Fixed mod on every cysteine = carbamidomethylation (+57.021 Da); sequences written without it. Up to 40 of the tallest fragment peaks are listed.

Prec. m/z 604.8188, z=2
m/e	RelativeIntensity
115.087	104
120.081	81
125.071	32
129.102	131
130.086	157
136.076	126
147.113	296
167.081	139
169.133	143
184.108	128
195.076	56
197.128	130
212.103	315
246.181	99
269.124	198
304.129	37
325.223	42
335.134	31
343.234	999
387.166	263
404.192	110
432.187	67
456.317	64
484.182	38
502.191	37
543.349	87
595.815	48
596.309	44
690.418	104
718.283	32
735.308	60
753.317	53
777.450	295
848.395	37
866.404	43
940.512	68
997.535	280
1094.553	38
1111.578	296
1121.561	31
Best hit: PNGYSFSIPVK
Confidence: 0.99
Also possible: none
Modifications: none
Bonds covered: 10 of 10
Precursor neutral mass: 1207.623 Da
What each peak is: immonium F at 120.08, y1-H2O at 129.10, y1-NH3 at 130.09, immonium Y at 136.08, y1 at 147.11, int. PV-CO at 169.13, a2 at 184.11, b2-NH3 at 195.08, int. PV at 197.13, b2 at 212.10, y2 at 246.18, b3 at 269.12, y3-H2O at 325.22, int. NGY at 335.13, y3 at 343.23, a4 at 404.19, b4 at 432.19, y4 at 456.32, b5-NH3 at 502.19, y5 at 543.35, parent-H2O²⁺ at 595.82, parent-NH3²⁺ at 596.31, y6 at 690.42, b7-H2O at 735.31, b7 at 753.32, y7 at 777.45, b8-H2O at 848.40, b8 at 866.40, y8 at 940.51, y9 at 997.54, y10-NH3 at 1094.55, y10 at 1111.58

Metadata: Sample: Homo sapiens. Recorded for this sample: extract: depleted plasma, basic reversed-phase peptide fraction; fraction: 3. The fragmentation method was HCD.